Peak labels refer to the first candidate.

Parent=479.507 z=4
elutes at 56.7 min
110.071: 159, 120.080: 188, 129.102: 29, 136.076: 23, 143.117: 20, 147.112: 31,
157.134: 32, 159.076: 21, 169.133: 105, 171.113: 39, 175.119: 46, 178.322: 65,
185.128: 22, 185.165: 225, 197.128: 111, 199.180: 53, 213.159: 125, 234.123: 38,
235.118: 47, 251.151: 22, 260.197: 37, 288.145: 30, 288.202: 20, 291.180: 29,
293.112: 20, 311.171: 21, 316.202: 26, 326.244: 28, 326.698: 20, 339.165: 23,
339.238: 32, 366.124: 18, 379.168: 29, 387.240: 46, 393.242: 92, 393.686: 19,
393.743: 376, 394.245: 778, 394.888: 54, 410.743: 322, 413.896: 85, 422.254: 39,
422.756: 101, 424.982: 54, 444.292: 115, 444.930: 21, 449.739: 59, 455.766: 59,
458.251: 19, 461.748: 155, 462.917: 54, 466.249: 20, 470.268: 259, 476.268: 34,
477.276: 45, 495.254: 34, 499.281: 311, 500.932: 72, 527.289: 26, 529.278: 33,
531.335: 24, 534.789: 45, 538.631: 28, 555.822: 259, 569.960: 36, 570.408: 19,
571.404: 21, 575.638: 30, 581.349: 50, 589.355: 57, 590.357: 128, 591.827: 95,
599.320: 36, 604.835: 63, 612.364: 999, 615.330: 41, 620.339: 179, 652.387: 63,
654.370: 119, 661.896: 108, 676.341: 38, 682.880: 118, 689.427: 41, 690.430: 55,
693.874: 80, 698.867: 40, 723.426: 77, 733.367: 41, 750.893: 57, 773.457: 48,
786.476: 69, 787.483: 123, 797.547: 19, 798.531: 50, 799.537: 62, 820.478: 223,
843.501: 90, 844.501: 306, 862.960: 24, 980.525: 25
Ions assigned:
| m/z | ion |
|---|---|
| 175.12 | y1 |
| 288.20 | y2 |
| 444.29 | y4 |
| 581.35 | y5 |
| 291.18 | y5++ |
| 652.39 | y6 |
| 326.70 | y6++ |
| 723.43 | y7 |
| 820.48 | y8 |
| 410.74 | y8++ |
| 591.83 | y11++ |
| 394.89 | y11+++ |
| 620.34 | y12++ |
| 413.90 | y12+++ |
| 693.87 | y13++ |
| 462.92 | y13+++ |
| 750.89 | y14++ |
| 500.93 | y14+++ |
| 538.63 | y15+++ |
| 424.98 | y16++++ |
| 615.33 | y17+++ |
| 461.75 | y17++++ |
| 529.28 | b5 |
| 676.34 | b6 |
| 733.37 | b7 |
| 534.79 | y10-NH3++ |
| 311.17 | internal T(-18.01)LN |
| 110.07 | imm(H) |
| 120.08 | imm(F) |
Likeliest peptide: AFT(-18.01)LNFGPQHPAAHGVLR (0.80) or AFT(-18.01)INFGPQHPAAHGVLR (0.10)

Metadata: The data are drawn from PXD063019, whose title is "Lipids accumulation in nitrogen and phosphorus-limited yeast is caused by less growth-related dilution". Species in the dataset: Yarrowia lipolytica and Rhodotorula toruloides. The sample: strain: IFO0880; material: cells; method: label-free data-dependent acquisition, Orbitrap Fusion Lumos. Enzyme used for proteolysis: trypsin. Fragmentation used: HCD.